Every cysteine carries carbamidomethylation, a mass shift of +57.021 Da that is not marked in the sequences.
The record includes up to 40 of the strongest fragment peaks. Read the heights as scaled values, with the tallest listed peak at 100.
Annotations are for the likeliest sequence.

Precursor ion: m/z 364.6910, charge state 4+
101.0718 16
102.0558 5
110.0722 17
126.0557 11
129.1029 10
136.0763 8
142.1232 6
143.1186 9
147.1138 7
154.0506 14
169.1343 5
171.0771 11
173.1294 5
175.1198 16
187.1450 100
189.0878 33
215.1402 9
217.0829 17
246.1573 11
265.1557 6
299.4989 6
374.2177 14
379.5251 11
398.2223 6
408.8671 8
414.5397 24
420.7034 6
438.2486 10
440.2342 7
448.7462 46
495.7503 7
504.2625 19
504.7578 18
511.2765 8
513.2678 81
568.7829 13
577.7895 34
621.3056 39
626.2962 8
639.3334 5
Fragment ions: y1+ at 175.12; y2+ at 246.16; y3+ at 374.22; y4+ at 511.28; y5+ at 639.33; y6++ at 398.22; y7++ at 448.75; y7+++ at 299.50; y8++ at 513.27; y9++ at 577.79; y10++ at 621.31; y10+++ at 414.54; b2+ at 215.14; y7-NH3++ at 440.23; y8-H2O++ at 504.26; y8-NH3++ at 504.76; y9-H2O++ at 568.78; a2+ at 187.15; SE-CO internal at 189.09; SE internal at 217.08; imm Q at 101.07; imm E at 102.06; imm H at 110.07
Possible peptides: {"TLSEETRQHQAR": 0.99}
Modified residues: none
Formula: C58H98N22O22
Calculated mass: 1454.7226 Da
Precursor mass error: +8.4 ppm
Neutral mass: 1454.735 Da
Stretches of unproven order: T1-L2

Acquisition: Biological source: Homo sapiens. Proteolysis: trypsin. The peptide ions were fragmented by HCD.